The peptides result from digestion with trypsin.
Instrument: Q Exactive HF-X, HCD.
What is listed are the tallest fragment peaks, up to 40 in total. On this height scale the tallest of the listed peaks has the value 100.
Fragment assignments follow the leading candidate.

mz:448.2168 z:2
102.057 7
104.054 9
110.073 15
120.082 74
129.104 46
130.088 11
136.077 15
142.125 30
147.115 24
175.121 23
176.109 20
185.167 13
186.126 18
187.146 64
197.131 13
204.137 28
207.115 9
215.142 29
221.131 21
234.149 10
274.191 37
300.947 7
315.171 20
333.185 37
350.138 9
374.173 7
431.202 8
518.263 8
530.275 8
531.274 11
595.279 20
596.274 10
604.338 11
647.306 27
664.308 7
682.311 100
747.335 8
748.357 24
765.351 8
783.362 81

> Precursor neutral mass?
894.419 Da, obtained as 2 × (m/z − 1.00728).

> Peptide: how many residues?
7 residues.

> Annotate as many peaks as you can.
175.121 y1 +R | 274.191 y2 +V | 518.263 y4 +ED | 647.306 y5 +E | 748.357 y6 +T | 221.131 a2 | 102.057 imm E | 120.082 imm F

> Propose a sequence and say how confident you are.
FTEEDVR [very strong]

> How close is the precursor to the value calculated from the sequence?
Theory gives m/z 448.2114; the error is then +12.0 ppm.